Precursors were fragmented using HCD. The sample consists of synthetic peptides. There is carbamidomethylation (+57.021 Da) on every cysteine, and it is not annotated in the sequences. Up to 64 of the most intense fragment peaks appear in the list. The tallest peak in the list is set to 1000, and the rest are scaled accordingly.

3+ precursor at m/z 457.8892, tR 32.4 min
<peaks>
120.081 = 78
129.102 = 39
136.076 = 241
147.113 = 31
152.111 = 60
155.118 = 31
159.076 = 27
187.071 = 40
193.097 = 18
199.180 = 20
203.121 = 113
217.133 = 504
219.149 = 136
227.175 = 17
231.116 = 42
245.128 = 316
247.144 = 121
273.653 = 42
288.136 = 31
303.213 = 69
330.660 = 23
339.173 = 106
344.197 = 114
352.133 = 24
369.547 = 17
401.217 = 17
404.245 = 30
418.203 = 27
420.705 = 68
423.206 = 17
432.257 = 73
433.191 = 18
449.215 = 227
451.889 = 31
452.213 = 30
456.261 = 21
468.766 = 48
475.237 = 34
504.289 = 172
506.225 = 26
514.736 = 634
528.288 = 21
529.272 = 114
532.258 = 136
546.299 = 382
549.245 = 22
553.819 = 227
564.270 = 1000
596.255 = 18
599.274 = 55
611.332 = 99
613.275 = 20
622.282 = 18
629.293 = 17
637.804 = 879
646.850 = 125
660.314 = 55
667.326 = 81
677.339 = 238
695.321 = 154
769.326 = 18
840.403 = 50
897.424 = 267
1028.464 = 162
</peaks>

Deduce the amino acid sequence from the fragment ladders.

At charge 3+, a precursor m/z of 457.8892 gives a neutral mass of 1370.646 Da.

y series (read from the C-terminus; start 19.018, water plus a proton):
y1 147.113: +128.095 = K
y2 303.213: +156.100 = R
y3 432.257: +129.044 = E
y4 546.299: +114.042 = N
y5 677.339: +131.040 = M
y6 840.403: +163.064 = Y
y7 897.424: +57.021 = G
y8 1028.464: +131.040 = M
Delta (MH+ - last y): 343.19 = a gap, left open

With a proton (1.007) as the starting point, the b ladder from the N-terminus reads:
b2 245.128: +244.121 = a gap that may be F + P, or L/I + M (this step gives no order)
b3 344.197: +99.069 = V
b4 475.237: +131.040 = M
b5 532.258: +57.021 = G
b6 695.321: +163.063 = Y

These singly charged ions give only part of the sequence: {244.121}VMGYMNERK.

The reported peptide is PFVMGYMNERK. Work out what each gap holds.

The gap of 244.121 is PF, calculated 244.121.
The peptide's calculated mass is 1370.648 Da.

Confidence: high, 99%
Interpreted peaks: 120.081 [F immonium] | 129.102 [y1-H2O] | 136.076 [Y immonium] | 147.113 [y1] | 152.111 [y2²⁺] | 203.121 [VM-CO internal] | 217.133 [a2] | 219.149 [FV-CO internal] | 231.116 [VM internal] | 245.128 [b2] | 247.144 [FV internal] | 273.653 [y4²⁺] | 288.136 [VMG internal] | 303.213 [y2] | 330.660 [y5-NH3²⁺] | 339.173 [y5²⁺] | 344.197 [b3] | 352.133 [MGY internal] | 420.705 [y6²⁺] | 432.257 [y3] | 449.215 [y7²⁺] | 451.889 [prec-H2O³⁺] | 452.213 [prec-NH3³⁺] | 475.237 [b4] | 506.225 [y8-NH3²⁺] | 514.736 [y8²⁺] | 528.288 [y4-H2O] | 529.272 [y4-NH3] | 532.258 [b5] | 546.299 [y4] | 564.270 [y9²⁺] | 613.275 [b10²⁺] | 629.293 [y10-NH3²⁺] | 637.804 [y10²⁺] | 660.314 [y5-NH3] | 667.326 [a6] | 677.339 [y5] | 695.321 [b6] | 840.403 [y6] | 897.424 [y7] | 1028.464 [y8]